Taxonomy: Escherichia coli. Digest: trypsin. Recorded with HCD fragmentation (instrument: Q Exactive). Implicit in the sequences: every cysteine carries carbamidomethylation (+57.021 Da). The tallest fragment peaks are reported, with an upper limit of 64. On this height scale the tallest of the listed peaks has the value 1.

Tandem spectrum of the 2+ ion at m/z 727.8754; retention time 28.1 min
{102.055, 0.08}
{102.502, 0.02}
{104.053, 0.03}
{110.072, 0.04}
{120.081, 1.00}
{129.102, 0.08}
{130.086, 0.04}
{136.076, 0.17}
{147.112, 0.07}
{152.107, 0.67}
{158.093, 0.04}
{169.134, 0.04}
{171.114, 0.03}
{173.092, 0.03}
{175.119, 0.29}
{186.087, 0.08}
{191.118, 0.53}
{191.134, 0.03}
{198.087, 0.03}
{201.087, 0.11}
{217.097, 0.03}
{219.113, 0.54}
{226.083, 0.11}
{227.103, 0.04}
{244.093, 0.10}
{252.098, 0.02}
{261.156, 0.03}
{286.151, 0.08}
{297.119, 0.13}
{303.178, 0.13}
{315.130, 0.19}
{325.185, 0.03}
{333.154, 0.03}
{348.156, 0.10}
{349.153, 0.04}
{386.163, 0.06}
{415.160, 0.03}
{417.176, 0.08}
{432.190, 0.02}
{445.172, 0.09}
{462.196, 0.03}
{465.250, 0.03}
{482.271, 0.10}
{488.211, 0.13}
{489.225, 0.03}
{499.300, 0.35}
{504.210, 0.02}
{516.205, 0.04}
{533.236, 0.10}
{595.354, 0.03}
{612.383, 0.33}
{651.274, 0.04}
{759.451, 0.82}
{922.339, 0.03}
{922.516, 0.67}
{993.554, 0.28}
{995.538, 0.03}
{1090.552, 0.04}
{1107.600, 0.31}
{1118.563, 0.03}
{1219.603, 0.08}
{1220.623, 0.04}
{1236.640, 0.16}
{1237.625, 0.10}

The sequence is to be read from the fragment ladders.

The uncharged mass of the precursor at m/z 727.8754 (2+) is 1453.736 Da.

y ladder, read from the C-terminal end, beginning with water plus a proton (19.018):
y1 175.119: +156.101 = R
y2 303.178: +128.059 = Q
y? 499.300: +196.122 = possibly P + V (order not shown)
y? 612.383: +113.083 = L/I
y? 759.451: +147.068 = F
y? 922.516: +163.065 = Y
y? 993.554: +71.038 = A
y? 1107.600: +114.046 = N
y? 1236.640: +129.040 = E
Delta mass, final y ion to intact peptide (MH+): 218.10 = possibly A + F (order not shown)

b ladder, starting at 1.007 for a proton, read from the N-terminus:
b2 219.113: +218.106 = possibly A + F (order not shown)
b3 348.156: +129.043 = E
b4 462.196: +114.040 = N
b5 533.236: +71.040 = A

Combined: [gap 218.106]ENAYFL[gap 196.122]QR. These steps give only the mass of each gap. Leu and Ile weigh the same, so both are written L.

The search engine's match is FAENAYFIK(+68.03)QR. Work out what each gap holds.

FA weighs 218.106, for the gap of 218.106.
K(+68.03) weighs 196.121, for the gap of 196.122.
Peptide mass: 1453.735 Da (calculated).

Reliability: high
Ion assignments: y1 at 175.12, y2 at 303.18, y3 at 499.30, y4 at 612.38, y5 at 759.45, y6 at 922.52, y7 at 993.55, y8 at 1107.60, y9 at 1236.64, b2 at 219.11, b3 at 348.16, b4 at 462.20, b5 at 533.24, y1-NH3 at 158.09, y2-NH3 at 286.15, y3-NH3 at 482.27, y4-NH3 at 595.35, y9-NH3 at 1219.60, b4-NH3 at 445.17, b5-NH3 at 516.21, a2 at 191.12, int(AE-CO) at 173.09, int(NA) at 186.09, int(AE) at 201.09, int(EN-H2O) at 226.08, int(EN) at 244.09, int(AEN-H2O) at 297.12, int(AEN) at 315.13, int(K(+68.03)Q) at 325.19, int(NAY) at 349.15, imm E at 102.06, imm F at 120.08, imm Y at 136.08